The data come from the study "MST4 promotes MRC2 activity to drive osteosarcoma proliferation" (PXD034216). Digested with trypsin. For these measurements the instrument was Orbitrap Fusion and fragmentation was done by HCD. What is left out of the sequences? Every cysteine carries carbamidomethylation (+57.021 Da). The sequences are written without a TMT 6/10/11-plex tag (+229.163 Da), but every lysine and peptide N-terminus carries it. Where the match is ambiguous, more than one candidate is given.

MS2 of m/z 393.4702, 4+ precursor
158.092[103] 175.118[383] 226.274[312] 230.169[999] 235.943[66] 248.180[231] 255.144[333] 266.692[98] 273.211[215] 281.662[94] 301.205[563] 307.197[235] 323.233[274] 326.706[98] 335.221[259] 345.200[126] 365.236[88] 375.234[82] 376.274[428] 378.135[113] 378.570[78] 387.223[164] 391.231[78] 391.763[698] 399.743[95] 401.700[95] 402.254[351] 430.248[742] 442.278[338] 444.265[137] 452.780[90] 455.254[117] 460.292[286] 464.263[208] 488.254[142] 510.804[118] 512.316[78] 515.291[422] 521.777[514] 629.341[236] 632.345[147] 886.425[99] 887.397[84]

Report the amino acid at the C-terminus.
K = lysine.

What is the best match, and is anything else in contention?
#1 AEVDEEHRK (prob. 99%)

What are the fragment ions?
230.17 [tag ion]; 430.25 [b2]; 301.21 [b1]; 521.78 [y6(2+)]; 376.27 [y1]; 402.25 [a2]; 335.22 [y3(2+)]; 273.21 [a1]; 464.26 [y5(2+)]; 455.25 [y5-H2O(2+)]; 266.69 [y2(2+)]; 326.71 [y3-NH3(2+)]; 399.74 [y4(2+)]; 391.23 [y4-NH3(2+)]

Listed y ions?
y1, y2, y3, y4, y5 and y6.

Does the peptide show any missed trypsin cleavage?
1 missed, following R8.

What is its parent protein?
Biogenesis of lysosome-related organelles complex 1 subunit 5 (BLOC1S5, Q8TDH9), residues 157 to 165.